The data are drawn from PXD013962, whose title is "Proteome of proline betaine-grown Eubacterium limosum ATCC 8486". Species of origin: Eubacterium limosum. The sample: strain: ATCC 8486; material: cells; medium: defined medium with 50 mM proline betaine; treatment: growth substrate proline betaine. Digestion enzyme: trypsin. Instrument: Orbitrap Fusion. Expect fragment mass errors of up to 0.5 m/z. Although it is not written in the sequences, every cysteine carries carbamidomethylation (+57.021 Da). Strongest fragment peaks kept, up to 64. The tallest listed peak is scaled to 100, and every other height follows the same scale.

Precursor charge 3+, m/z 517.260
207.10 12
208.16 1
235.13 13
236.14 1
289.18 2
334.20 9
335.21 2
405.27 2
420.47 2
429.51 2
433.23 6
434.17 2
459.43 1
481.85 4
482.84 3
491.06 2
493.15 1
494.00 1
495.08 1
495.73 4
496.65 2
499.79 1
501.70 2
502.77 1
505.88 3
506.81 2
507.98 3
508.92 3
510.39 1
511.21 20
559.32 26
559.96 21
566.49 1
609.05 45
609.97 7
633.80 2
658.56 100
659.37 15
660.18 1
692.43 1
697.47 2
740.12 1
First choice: AYVVPYTETVHDR
ID confidence: very high
Formula: C70H104N18O22
Calculated mass: 1548.7573 Da
Intensity explained: 64%
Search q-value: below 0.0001
Observed mass: 1548.758 Da
Residues the ladder does not order: A1-Y2, P5-R13
Ion assignments: 658.56 = y11++, 609.05 = y10++, 559.32 = y9++, 235.13 = b2, 207.10 = a2, 334.20 = b3, 433.23 = b4, 501.70 = y8-H2O++, 434.17 = b4 13C